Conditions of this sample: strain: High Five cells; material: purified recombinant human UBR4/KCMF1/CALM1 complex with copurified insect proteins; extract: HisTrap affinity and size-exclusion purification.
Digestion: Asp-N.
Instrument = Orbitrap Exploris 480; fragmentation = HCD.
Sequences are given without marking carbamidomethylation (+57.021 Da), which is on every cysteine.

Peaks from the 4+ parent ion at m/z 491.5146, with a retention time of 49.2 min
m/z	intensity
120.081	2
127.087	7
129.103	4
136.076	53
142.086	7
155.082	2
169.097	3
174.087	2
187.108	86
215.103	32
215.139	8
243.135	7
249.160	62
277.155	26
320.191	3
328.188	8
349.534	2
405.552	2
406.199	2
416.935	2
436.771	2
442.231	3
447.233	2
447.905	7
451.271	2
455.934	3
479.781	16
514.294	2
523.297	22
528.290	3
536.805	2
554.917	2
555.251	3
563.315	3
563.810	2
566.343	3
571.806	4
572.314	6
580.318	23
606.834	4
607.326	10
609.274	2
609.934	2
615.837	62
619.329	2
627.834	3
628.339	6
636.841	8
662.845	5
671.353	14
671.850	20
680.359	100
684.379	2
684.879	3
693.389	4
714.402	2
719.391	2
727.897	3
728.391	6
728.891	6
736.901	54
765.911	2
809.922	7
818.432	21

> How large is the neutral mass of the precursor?
1962.029 Da, the result of (m/z minus 1.00728) times 4.

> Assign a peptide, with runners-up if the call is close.
DVIYIEANSGAVKRQGRS [99%]

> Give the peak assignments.
- y13²⁺, 680.36
- a2, 187.11
- y12²⁺, 615.84
- IY-CO internal, 249.16
- y14²⁺, 736.90
- immonium Y, 136.08
- b2, 215.10
- IY internal, 277.16
- y11²⁺, 580.32
- y10²⁺, 523.30
- y15²⁺, 818.43
- b13-H2O²⁺, 671.85
- y9²⁺, 479.78
- y13-H2O²⁺, 671.35
- y12-NH3²⁺, 607.33
- IE-CO internal, 215.14
- b3, 328.19
- IE internal, 243.14
- y15-NH3²⁺, 809.92
- y14-NH3²⁺ isotope, 728.89
- y14-NH3²⁺, 728.39
- y11-NH3²⁺, 571.81
- y12-H2O²⁺, 606.83
- y9³⁺, 320.19
- y14-H2O²⁺, 727.90
- YIE internal, 406.20
- y6-NH3, 714.40
- y8²⁺, 451.27
- y10-H2O²⁺, 514.29
- y4, 447.23

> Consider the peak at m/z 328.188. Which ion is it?
mz=328.188; ion=b3; description=the first 3 residues (DVI), charge 1+

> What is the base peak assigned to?
Identity of m/z 680.359: y13²⁺ - the last 13 residues (EANSGAVKRQGRS), charge 2+.